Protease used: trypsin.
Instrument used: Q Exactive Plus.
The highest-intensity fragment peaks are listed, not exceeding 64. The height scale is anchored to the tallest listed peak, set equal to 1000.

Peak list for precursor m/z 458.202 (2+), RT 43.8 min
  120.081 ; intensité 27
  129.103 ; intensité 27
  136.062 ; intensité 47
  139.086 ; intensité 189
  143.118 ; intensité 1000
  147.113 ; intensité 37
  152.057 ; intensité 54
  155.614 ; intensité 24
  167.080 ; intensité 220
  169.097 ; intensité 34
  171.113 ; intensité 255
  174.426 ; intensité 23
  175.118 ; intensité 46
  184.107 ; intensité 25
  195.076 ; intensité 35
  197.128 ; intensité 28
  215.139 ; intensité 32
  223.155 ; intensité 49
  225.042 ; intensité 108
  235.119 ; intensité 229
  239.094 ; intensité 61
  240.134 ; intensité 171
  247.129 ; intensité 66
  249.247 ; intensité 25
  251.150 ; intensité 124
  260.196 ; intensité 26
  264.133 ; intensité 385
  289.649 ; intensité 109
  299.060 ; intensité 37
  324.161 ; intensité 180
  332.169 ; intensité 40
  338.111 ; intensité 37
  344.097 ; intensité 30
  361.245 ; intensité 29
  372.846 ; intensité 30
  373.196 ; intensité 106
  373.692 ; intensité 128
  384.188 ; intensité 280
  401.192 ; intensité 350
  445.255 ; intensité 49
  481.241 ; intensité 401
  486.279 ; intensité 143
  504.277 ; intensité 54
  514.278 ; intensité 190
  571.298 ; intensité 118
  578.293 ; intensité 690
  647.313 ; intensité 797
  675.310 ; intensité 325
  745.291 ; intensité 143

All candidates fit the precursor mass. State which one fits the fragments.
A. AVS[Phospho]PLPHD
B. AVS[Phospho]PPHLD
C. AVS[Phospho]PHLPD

Select B (AVS[Phospho]PPHLD). b and y ion matches: 6 for A, 8 for B and 6 for C.

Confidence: 99%
Matched peaks: {"143.118": "a2", "171.113": "b2", "223.155": "internal HL-CO", "235.119": "internal PH", "240.134": "b3-H3PO4", "247.129": "y2", "251.150": "internal HL", "289.649": "y5++", "324.161": "y6-H3PO4++", "332.169": "internal PPH", "338.111": "b3", "373.692": "y7-H3PO4++", "384.188": "y3", "445.255": "internal PPHL", "481.241": "y4", "571.298": "b6-H3PO4", "578.293": "y5", "647.313": "y6-H3PO4", "745.291": "y6"}